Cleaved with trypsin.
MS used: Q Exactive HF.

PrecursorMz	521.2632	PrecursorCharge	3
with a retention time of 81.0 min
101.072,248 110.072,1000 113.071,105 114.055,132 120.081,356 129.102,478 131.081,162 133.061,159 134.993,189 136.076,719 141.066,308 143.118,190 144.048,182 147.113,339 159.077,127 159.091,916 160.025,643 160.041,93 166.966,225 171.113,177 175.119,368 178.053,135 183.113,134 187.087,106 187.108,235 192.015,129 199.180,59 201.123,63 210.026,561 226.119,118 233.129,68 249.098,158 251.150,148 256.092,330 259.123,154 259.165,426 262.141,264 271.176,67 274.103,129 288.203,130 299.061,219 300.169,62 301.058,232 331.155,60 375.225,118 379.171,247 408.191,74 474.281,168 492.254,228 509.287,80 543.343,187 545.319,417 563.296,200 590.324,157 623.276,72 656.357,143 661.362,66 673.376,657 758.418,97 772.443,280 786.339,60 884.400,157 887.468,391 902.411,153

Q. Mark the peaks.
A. y1+ +K 147.113, y2+ +D 262.141, y3+ +L 375.225, b1+ +(ac)-A 114.055, b3+ +QH 379.171, b4+ +L 492.254, b5+ +A 563.296, b7++ +HD 408.191, b8+ +S 902.411, y1-H2O+ 129.102, b8-H2O+ 884.400, imm Q 101.072, imm H 110.072, imm W 159.091

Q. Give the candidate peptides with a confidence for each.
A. (ac)-AQHLAHDSVWLDK
Estimated probability: 0.99